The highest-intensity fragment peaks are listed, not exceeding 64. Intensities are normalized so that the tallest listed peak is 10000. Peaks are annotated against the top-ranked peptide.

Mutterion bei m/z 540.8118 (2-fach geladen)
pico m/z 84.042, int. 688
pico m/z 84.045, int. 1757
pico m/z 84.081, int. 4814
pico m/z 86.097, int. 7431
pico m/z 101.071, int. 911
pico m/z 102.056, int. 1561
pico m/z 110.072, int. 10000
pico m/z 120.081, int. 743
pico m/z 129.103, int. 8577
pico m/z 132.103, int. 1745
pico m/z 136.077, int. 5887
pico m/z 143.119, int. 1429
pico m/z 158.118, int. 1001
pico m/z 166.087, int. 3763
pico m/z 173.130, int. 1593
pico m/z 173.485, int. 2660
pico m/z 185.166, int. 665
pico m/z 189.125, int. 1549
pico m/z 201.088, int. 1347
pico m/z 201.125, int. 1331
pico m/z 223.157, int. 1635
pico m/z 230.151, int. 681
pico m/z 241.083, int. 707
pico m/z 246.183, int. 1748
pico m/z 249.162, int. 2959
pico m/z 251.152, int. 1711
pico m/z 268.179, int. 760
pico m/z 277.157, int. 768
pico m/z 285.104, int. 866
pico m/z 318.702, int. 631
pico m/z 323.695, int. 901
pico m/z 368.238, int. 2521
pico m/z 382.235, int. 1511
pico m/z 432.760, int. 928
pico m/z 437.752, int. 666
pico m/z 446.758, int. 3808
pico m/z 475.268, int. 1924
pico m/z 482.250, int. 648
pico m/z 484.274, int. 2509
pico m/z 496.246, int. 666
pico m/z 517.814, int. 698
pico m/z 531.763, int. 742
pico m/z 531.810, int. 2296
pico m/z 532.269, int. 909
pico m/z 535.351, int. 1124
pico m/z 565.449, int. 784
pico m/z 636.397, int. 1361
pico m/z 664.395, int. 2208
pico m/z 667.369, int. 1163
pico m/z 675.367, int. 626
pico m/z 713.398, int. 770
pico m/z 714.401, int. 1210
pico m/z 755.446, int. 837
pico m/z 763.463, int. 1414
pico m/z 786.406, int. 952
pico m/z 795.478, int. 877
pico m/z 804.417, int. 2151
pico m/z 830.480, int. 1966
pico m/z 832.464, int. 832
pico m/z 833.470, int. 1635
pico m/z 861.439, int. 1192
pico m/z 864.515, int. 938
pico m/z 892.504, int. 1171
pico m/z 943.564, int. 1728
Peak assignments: 132.103 [y1], 189.125 [y2], 830.480 [y7], 943.564 [y8], 251.152 [b2], 535.351 [b4], 268.179 [b4 2+], 664.395 [b5], 763.463 [b6], 382.235 [b6 2+], 892.504 [b7], 446.758 [b7 2+], 475.268 [b8 2+], 323.695 [b5-H2O 2+], 437.752 [b7-H2O 2+], 223.157 [a2], 636.397 [a5], 864.515 [a7], 531.810 [precursor-H2O 2+], 84.045 [Imm-E-H2O], 84.081 [Imm-K-NH3], 86.097 [Imm-L/I], 102.056 [Imm-E], 110.072 [Imm-H]
What it could be:
  HLRKEVEGL (99%)
Modifications: none; Elemental formula: C47H81N15O14; Calculated mass: 1079.6087 Da; Precursor error: +0.3 ppm; Share of listed intensity explained: 48%; Bond coverage: 7 of 8; Source protein: RILP-like protein 2 (RILPL2, Q969X0); Location: 95-103; Measured neutral mass: 1079.609 Da; Order not fixed by the main ion series: R3-K4

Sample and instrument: The sample was sourced from Homo sapiens. Prep note: protease digestion skipped. Instrument = Orbitrap Fusion; fragmentation = HCD.